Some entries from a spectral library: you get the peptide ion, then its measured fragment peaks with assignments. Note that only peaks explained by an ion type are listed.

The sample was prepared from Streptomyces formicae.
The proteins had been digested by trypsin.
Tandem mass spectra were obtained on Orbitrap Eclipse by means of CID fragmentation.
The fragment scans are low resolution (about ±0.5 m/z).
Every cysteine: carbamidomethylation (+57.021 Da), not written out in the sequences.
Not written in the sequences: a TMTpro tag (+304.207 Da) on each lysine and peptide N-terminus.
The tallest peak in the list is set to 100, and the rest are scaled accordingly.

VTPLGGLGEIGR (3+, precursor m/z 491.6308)
232.14 8 y_2
301.71 8 b_3^2
322.67 6 y_6^2
345.20 12 y_3
351.22 5 y_7^2
379.73 13 y_8^2
386.85 14 b_5^2
404.25 3 b_1
415.28 31 b_6^2
471.81 100 b_7^2
474.29 15 y_4
475.27 3 y_4 13C
484.87 7 y_10^2
487.26 2 b_2-H2O
500.28 9 b_8^2
505.31 8 b_2
513.22 2 y_5-H2O
531.30 97 y_5
532.24 18 y_5 13C
564.86 11 b_9^2
621.43 13 b_10^2
644.32 5 y_6
645.37 1 y_6 13C
649.85 3 b_11^2
701.39 6 y_7
702.36 2 y_7 13C
715.49 10 b_4
716.47 2 b_4 13C
758.45 13 y_8
759.38 3 y_8 13C
772.45 5 b_5
829.51 38 b_6
830.48 9 b_6 13C
Confidence: almost certain, 99%

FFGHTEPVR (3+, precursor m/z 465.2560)
369.73 3 y_6^2
371.20 5 y_3
397.21 10 b_4^2
447.79 7 b_5^2
459.31 100 p-H2O^3
500.25 5 y_4
601.36 16 y_5
602.32 3 y_5 13C
610.31 5 b_8^2
656.41 7 b_3
657.39 3 b_3 13C
Confidence: almost certain, 99%

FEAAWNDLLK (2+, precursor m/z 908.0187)
451.31 74 y_1
452.22 32 b_1
564.35 42 y_2
581.27 40 b_2
624.35 11 a_3
652.29 34 b_3
677.51 72 y_3
678.33 9 y_3 13C
723.45 71 b_4
774.51 8 y_4-H2O
792.49 28 y_4
793.41 9 y_4 13C
881.46 11 a_5
898.91 21 p-H2O^2
1023.52 23 b_6
1092.63 58 y_6
1138.57 91 b_7
1163.65 45 y_7
1234.69 60 y_8
1251.62 64 b_8
1252.64 14 b_8 13C
1363.63 37 y_9
1364.73 100 b_9
1365.57 25 b_9 13C
Confidence: almost certain, 99%